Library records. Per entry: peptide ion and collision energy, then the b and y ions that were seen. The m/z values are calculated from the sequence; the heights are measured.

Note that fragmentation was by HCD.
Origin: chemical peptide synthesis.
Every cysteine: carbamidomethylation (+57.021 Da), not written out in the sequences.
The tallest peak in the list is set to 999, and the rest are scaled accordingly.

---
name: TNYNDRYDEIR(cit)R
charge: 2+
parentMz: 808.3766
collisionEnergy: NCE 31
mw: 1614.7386
moz: [175.119, 216.098, 332.204, 379.161, 445.288, 504.765, 574.331, 586.236, 608.231, 689.358, 757.853, 764.332, 852.421, 1042.422, 1171.465, 1284.549, 1441.634]
RelativeIntensity: [999, 150, 30, 20, 100, 360, 240, 40, 20, 30, 20, 60, 40, 440, 190, 90, 40]
assignment: ["y1", "b2", "y2", "b3", "y3", "y7++", "y4", "b9++", "b5", "y5", "y11++", "b6", "y6", "b8", "b9", "b10", "b11"]

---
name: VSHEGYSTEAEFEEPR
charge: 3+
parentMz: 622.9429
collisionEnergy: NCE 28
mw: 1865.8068
moz: [175.119, 272.172, 324.167, 339.166, 401.214, 453.209, 495.712, 510.231, 530.257, 595.752, 673.294, 677.325, 760.326, 806.368, 861.374, 877.405, 990.416, 1006.448, 1061.453, 1190.496]
RelativeIntensity: [20, 549, 50, 200, 290, 70, 110, 20, 659, 50, 170, 999, 110, 470, 100, 460, 260, 110, 180, 210]
assignment: ["y1", "y2", "b3", "y5++", "y3", "b4", "b9++", "b5", "y4", "b11++", "b6", "y5", "b7", "y6", "b8", "y7", "b9", "y8", "b10", "b11"]

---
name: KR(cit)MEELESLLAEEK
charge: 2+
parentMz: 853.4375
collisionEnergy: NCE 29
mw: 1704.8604
moz: [147.113, 276.155, 286.187, 405.198, 417.228, 476.235, 502.740, 546.270, 559.282, 589.319, 615.824, 651.342, 675.313, 702.403, 710.847, 788.397, 789.435, 917.440, 918.478, 1004.472, 1031.562, 1117.556, 1160.604, 1230.640, 1289.647, 1301.677, 1420.688, 1430.720, 1577.773]
RelativeIntensity: [160, 400, 130, 230, 90, 400, 20, 30, 20, 230, 30, 30, 30, 110, 20, 60, 330, 60, 340, 70, 300, 140, 280, 80, 350, 70, 999, 70, 70]
assignment: ["y1", "y2", "b2", "y3", "b3", "y4", "b8++", "b4", "b9++", "y5", "b10++", "b11++", "b5", "y6", "y12++", "b6", "y7", "b7", "y8", "b8", "y9", "b9", "y10", "b10", "y11", "b11", "y12", "b12", "y13"]

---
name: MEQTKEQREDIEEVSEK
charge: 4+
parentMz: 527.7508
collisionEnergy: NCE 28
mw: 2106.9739
moz: [147.113, 231.632, 261.090, 276.155, 363.187, 425.859, 462.256, 463.554, 497.570, 506.568, 516.251, 540.269, 573.951, 591.298, 616.638, 617.302, 638.285, 659.652, 681.331, 694.827, 720.341, 745.852, 759.349, 809.900, 823.870, 833.425, 860.423, 873.404]
RelativeIntensity: [130, 20, 140, 20, 290, 200, 220, 20, 10, 60, 90, 20, 100, 250, 260, 110, 240, 999, 110, 230, 130, 110, 180, 60, 180, 60, 90, 20]
assignment: ["y1", "y4++", "b2", "y2", "y3", "b10+++", "y4", "b11+++", "y12+++", "b12+++", "b8++", "y13+++", "y14+++", "y5", "y15+++", "y10++", "b10++", "y16+++", "y11++", "b11++", "y6", "y12++", "b12++", "y13++", "b13++", "y7", "y14++", "b14++"]

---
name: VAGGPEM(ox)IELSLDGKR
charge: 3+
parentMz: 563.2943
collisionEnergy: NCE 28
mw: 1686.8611
moz: [171.113, 175.119, 228.134, 360.235, 475.262, 588.346, 589.316, 658.286, 675.378, 702.364, 730.874, 759.385, 788.462, 794.904, 917.505, 1030.589, 1177.625]
RelativeIntensity: [200, 40, 40, 90, 60, 50, 50, 20, 130, 270, 150, 999, 120, 649, 150, 80, 20]
assignment: ["b2", "y1", "b3", "y3", "y4", "y5", "y10++", "b7", "y6", "y12++", "y13++", "y14++", "y7", "y15++", "y8", "y9", "y10"]

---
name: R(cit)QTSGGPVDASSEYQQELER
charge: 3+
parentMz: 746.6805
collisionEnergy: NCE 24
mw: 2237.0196
moz: [175.119, 304.162, 343.167, 392.701, 401.706, 417.246, 450.215, 483.238, 485.733, 529.249, 546.288, 588.274, 591.275, 634.791, 637.286, 670.310, 674.347, 718.818, 784.395, 802.405, 846.877, 899.422, 911.398, 965.469, 970.459, 1057.491, 1094.511, 1181.543, 1268.575, 1273.566, 1454.639]
RelativeIntensity: [390, 420, 360, 420, 50, 290, 639, 290, 909, 360, 360, 290, 190, 250, 60, 170, 669, 80, 420, 819, 60, 220, 170, 999, 230, 90, 470, 450, 340, 210, 80]
assignment: ["y1", "y2", "b7++", "b8++", "y6++", "y3", "b9++", "y7++", "b10++", "b11++", "y4", "b6", "y9++", "y10++", "b13++", "y11++", "y5", "b14++", "b8", "y6", "b16++", "b9", "b17++", "y7", "b10", "b11", "y8", "y9", "y10", "b13", "y12"]

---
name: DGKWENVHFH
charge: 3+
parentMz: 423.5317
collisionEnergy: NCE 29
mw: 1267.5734
moz: [156.077, 173.056, 220.606, 270.140, 303.145, 327.161, 440.204, 484.722, 487.230, 539.273, 548.770, 616.273, 653.315, 730.315, 782.358]
RelativeIntensity: [999, 70, 340, 250, 969, 100, 859, 450, 290, 320, 130, 519, 420, 380, 130]
assignment: ["y1", "b2", "y3++", "y4++", "y2", "y5++", "y3", "y7++", "b4", "y4", "y8++", "b5", "y5", "b6", "y6"]

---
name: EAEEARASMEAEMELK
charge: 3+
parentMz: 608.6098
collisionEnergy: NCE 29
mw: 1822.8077
moz: [147.113, 201.087, 260.197, 330.130, 389.239, 520.280, 647.810, 649.323, 683.329, 720.360, 747.850, 757.348, 812.371, 847.890, 849.402, 975.420, 980.443, 1067.475]
RelativeIntensity: [250, 290, 390, 50, 150, 490, 180, 440, 889, 999, 729, 50, 959, 160, 729, 70, 160, 40]
assignment: ["y1", "b2", "y2", "b3", "y3", "y4", "y11++", "y5", "y12++", "y6", "y13++", "b7", "y14++", "y15++", "y7", "b9", "y8", "y9"]

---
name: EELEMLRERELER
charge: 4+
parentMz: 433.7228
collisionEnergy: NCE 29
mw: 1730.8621
moz: [175.119, 351.698, 367.544, 411.224, 416.220, 454.238, 491.933, 534.947, 593.798]
RelativeIntensity: [70, 30, 50, 410, 30, 779, 999, 90, 10]
assignment: ["y1", "y5++", "y8+++", "y9+++", "y6++", "y10+++", "y11+++", "y12+++", "b9++"]

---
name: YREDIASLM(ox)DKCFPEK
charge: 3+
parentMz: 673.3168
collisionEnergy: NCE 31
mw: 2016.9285
moz: [147.113, 276.155, 282.624, 320.172, 373.208, 374.685, 404.705, 418.201, 449.214, 462.218, 474.743, 520.277, 535.736, 564.241, 592.278, 635.794, 669.822, 671.312, 677.325, 680.307, 727.855, 748.362, 749.837, 785.368, 808.402, 823.371, 835.394, 849.889, 923.429, 936.419, 948.479, 1070.464, 1095.514, 1183.549, 1210.541, 1270.581, 1338.636]
RelativeIntensity: [699, 150, 20, 80, 979, 100, 310, 120, 30, 130, 60, 270, 300, 480, 190, 200, 70, 90, 569, 420, 120, 739, 300, 110, 280, 460, 999, 70, 609, 240, 579, 310, 140, 20, 160, 40, 60]
assignment: ["y1", "y2", "b4++", "b2", "y3", "b6++", "y6++", "b7++", "b3", "y7++", "b8++", "y4", "y8++", "b4", "y9++", "y10++", "b11++", "y11++", "b5", "y5", "y12++", "b6", "b12++", "y13++", "y6", "b13++", "b7", "y14++", "y7", "b15++", "b8", "y8", "b9", "y9", "b10", "y10", "b11"]

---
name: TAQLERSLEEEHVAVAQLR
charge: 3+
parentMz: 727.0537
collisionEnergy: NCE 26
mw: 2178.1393
moz: [173.092, 175.119, 288.203, 301.151, 416.262, 447.269, 487.299, 511.791, 514.772, 576.312, 579.293, 586.367, 640.833, 643.815, 657.404, 712.344, 740.891, 756.473, 761.878, 797.397, 818.942, 846.931, 882.450, 883.463, 893.532, 899.495, 940.005, 946.479, 1003.021, 1004.035, 1028.537, 1157.580, 1286.622]
RelativeIntensity: [30, 50, 20, 10, 40, 210, 100, 140, 10, 70, 30, 170, 30, 50, 789, 999, 10, 360, 679, 260, 40, 100, 40, 40, 70, 30, 20, 50, 20, 60, 70, 80, 170]
assignment: ["b2", "y1", "y2", "b3", "y3", "y8++", "y4", "y9++", "b9++", "y10++", "b10++", "y5", "y11++", "b11++", "y6", "b12++", "y13++", "y7", "b13++", "b14++", "y14++", "b15++", "b16++", "y15++", "y8", "b8", "y16++", "b17++", "b18++", "y17++", "b9", "b10", "b11"]

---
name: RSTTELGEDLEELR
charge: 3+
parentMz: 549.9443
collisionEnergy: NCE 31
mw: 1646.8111
moz: [175.119, 288.143, 288.203, 330.190, 344.685, 345.188, 373.196, 417.246, 446.236, 495.230, 546.288, 575.278, 659.372, 688.362, 745.384, 774.399, 874.427, 903.442, 960.463, 989.453, 1073.547, 1102.537]
RelativeIntensity: [110, 10, 190, 40, 20, 20, 40, 240, 80, 20, 619, 999, 310, 350, 300, 480, 90, 120, 320, 270, 20, 20]
assignment: ["y1", "b5++", "y2", "y5++", "b6++", "b3", "b7++", "y3", "b4", "b9++", "y4", "b5", "y5", "b6", "b7", "y6", "b8", "y7", "y8", "b9", "y9", "b10"]

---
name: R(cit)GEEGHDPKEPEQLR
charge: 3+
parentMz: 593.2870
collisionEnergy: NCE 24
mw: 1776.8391
moz: [321.682, 450.251, 498.777, 568.752, 642.357, 653.331, 717.852, 771.400, 782.306, 810.884]
RelativeIntensity: [20, 10, 999, 20, 80, 30, 20, 40, 170, 60]
assignment: ["y5++", "y7++", "y8++", "b10++", "y5", "y11++", "y12++", "y6", "b7", "y14++"]